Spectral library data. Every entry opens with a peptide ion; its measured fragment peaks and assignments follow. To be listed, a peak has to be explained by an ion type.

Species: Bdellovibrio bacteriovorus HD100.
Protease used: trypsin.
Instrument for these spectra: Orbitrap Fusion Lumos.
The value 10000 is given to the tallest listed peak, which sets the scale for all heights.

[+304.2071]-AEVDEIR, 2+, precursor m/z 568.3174
158.092; 911 (y_1-NH3)
175.119; 4703 (y_1)
245.076; 380 (internal DE)
271.176; 974 (y_2-NH3)
288.202; 10000 (y_2)
305.214; 581 (cleaved tag)
344.146; 390 (internal EVD)
348.256; 292 (a_1)
376.251; 1590 (b_1)
399.234; 666 (y_3-H2O)
400.217; 314 (y_3-NH3)
417.245; 8333 (y_3)
473.184; 282 (internal EVDE)
477.299; 500 (a_2)
505.293; 2337 (b_2)
515.246; 642 (y_4-NH3)
532.270; 533 (y_4)
604.363; 1529 (b_3)
631.339; 2495 (y_5)
719.388; 6993 (b_4)
760.383; 644 (y_6)
820.436; 1048 (a_5)
848.430; 6113 (b_5)
Conf.: 99%